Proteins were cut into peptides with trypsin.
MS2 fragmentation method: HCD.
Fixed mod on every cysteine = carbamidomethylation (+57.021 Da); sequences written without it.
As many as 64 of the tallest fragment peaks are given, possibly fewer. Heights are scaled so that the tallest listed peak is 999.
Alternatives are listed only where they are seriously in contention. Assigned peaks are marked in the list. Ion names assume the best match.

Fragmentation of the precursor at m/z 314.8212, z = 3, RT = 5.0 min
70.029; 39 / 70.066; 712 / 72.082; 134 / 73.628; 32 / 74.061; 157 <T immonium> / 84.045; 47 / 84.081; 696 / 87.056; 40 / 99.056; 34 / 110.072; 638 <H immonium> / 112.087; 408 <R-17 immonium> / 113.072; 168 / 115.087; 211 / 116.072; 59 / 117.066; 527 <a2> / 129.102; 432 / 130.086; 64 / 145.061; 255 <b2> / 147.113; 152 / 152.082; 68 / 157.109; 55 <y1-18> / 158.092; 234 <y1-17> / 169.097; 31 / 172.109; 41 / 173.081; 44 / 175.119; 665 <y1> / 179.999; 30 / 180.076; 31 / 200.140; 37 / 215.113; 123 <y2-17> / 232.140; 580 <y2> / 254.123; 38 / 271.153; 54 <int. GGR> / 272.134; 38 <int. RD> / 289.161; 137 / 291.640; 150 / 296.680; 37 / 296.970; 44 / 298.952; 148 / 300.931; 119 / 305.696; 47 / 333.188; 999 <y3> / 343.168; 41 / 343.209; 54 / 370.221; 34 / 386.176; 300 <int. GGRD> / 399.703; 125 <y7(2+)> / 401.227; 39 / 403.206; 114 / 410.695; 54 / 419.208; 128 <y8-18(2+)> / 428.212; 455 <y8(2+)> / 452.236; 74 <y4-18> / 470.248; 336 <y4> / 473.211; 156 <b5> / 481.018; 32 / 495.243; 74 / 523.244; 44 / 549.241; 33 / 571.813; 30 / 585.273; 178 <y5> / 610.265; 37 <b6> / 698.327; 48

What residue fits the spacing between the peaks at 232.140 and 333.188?
The step is 101.048; threonine (T) has residue mass 101.048 and matches it.

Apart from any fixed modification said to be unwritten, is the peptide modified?
No, there is none to report.

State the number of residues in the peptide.
The peptide has 9 residues.

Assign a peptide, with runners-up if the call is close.
SGGRDHTGR
Probability correct: 0.99

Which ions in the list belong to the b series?
b2, b5 and b6.

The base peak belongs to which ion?
The annotation at m/z 333.188 is y3, which stands for the last 3 residues (TGR), charge 1+.